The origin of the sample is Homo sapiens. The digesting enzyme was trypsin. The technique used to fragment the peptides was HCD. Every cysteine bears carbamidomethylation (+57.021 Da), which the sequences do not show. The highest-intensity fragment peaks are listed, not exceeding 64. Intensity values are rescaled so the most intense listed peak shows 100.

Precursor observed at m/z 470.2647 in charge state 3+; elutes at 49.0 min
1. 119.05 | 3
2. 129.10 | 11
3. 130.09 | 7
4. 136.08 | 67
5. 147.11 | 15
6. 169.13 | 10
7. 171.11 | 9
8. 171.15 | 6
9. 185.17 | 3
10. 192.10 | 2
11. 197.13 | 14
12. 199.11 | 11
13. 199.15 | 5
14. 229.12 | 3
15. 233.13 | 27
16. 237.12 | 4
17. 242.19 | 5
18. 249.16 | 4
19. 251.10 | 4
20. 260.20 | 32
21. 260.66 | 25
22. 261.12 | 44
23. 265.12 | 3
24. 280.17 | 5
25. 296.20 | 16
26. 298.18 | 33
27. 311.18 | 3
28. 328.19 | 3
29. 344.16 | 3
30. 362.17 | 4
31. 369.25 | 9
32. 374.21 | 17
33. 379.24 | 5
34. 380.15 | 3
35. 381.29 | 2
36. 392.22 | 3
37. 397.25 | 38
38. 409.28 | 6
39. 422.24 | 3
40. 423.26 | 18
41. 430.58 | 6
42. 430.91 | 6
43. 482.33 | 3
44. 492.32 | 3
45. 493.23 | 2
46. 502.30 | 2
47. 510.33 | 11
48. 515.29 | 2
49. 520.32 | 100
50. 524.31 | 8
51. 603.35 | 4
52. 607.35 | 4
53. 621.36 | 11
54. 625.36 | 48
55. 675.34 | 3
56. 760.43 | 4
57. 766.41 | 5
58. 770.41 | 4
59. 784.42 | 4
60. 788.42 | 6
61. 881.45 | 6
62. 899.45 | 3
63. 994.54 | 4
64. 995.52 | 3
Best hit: TPVVIDYTPYLK
Certainty: near certain
Not ruled out: nothing close
Mods: none
Elemental formula: C68H105N13O19
Theoretical neutral mass: 1407.7650 Da
Share of listed intensity explained: 94%
Protein: RUN domain-containing protein 3A (RUNDC3A, Q59EK9)
Neutral mass: 1407.772 Da
Residues whose order the peaks leave open: T1-P2
Assignments:
1. 119.05 | 3 [?]
2. 129.10 | 11 [y1-H2O]
3. 130.09 | 7 [y1-NH3]
4. 136.08 | 67 [Y immonium]
5. 147.11 | 15 [y1]
6. 169.13 | 10 [internal PV-CO]
7. 171.11 | 9 [a2]
8. 171.15 | 6 [internal VV-CO]
9. 185.17 | 3 [?]
10. 192.10 | 2 [?]
11. 197.13 | 14 [internal PV]
12. 199.11 | 11 [b2]
13. 199.15 | 5 [internal VV]
14. 229.12 | 3 [internal ID]
15. 233.13 | 27 [internal PY-CO]
16. 237.12 | 4 [internal YT-CO]
17. 242.19 | 5 [y2-H2O]
18. 249.16 | 4 [?]
19. 251.10 | 4 [?]
20. 260.20 | 32 [y2]
21. 260.66 | 25 [y4^2]
22. 261.12 | 44 [internal PY]
23. 265.12 | 3 [internal YT]
24. 280.17 | 5 [b3-H2O]
25. 296.20 | 16 [internal PVV]
26. 298.18 | 33 [b3]
27. 311.18 | 3 [y5^2]
28. 328.19 | 3 [internal VID]
29. 344.16 | 3 [internal YTP-H2O]
30. 362.17 | 4 [internal YTP]
31. 369.25 | 9 [a4]
32. 374.21 | 17 [internal PYL]
33. 379.24 | 5 [b4-H2O]
34. 380.15 | 3 [internal DYT]
35. 381.29 | 2 [?]
36. 392.22 | 3 [?]
37. 397.25 | 38 [b4]
38. 409.28 | 6 [internal PVVI]
39. 422.24 | 3 [?]
40. 423.26 | 18 [y3]
41. 430.58 | 6 [?]
42. 430.91 | 6 [?]
43. 482.33 | 3 [a5]
44. 492.32 | 3 [b5-H2O]
45. 493.23 | 2 [internal IDYT]
46. 502.30 | 2 [y4-H2O]
47. 510.33 | 11 [b5]
48. 515.29 | 2 [?]
49. 520.32 | 100 [y4]
50. 524.31 | 8 [internal PVVID]
51. 603.35 | 4 [y5-H2O]
52. 607.35 | 4 [b6-H2O]
53. 621.36 | 11 [y5]
54. 625.36 | 48 [b6]
55. 675.34 | 3 [?]
56. 760.43 | 4 [a7]
57. 766.41 | 5 [y6-H2O]
58. 770.41 | 4 [b7-H2O]
59. 784.42 | 4 [y6]
60. 788.42 | 6 [b7]
61. 881.45 | 6 [y7-H2O]
62. 899.45 | 3 [y7]
63. 994.54 | 4 [y8-H2O]
64. 995.52 | 3 [y8-NH3]